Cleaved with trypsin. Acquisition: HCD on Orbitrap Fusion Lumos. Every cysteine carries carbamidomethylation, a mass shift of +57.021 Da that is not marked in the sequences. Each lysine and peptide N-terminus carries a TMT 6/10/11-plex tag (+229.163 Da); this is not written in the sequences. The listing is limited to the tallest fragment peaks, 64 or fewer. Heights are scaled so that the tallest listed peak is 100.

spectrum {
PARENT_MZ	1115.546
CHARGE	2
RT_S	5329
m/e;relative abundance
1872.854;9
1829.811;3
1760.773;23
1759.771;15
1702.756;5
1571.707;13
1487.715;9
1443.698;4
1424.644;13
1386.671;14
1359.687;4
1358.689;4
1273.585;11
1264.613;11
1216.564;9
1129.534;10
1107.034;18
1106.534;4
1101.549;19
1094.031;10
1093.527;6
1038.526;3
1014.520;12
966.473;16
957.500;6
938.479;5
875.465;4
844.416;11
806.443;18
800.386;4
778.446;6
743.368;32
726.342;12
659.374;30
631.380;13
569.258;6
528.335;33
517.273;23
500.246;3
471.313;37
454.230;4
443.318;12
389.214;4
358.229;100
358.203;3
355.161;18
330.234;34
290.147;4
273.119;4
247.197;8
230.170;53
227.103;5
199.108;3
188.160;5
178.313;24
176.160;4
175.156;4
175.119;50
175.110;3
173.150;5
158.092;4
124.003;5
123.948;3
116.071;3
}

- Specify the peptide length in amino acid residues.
  Residues: 17.

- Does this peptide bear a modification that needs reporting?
  No, none.

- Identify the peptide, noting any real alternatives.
  QIGMFCYSGLTPEQVDR (firm)

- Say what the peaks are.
  358.229 → b1
230.170 → intact tag
175.119 → y1
471.313 → b2
330.234 → a1
528.335 → b3
743.368 → y6
659.374 → b4
1760.773 → y15+i
517.273 → y4
1101.549 → y10
1107.034 → precursor-NH3²⁺
806.443 → b5
355.161 → int. PEQ
966.473 → b6
1759.771 → y15
1386.671 → b10
631.380 → a4
1424.644 → y12
1571.707 → y13
1014.520 → y9
443.318 → a2
726.342 → y6-NH3
1264.613 → y11
1273.585 → b9
844.416 → y7
1129.534 → b7
1872.854 → y16
1487.715 → b11
1216.564 → b8
778.446 → a5
957.500 → y8
569.258 → int. PEQVD
227.103 → int. PE
938.479 → a6
1702.756 → y14
158.092 → y1-NH3
1106.534 → precursor-H2O²⁺
290.147 → y2
389.214 → y3
454.230 → int. PEQV
273.119 → y2-NH3
500.246 → y4-NH3
199.108 → int. TP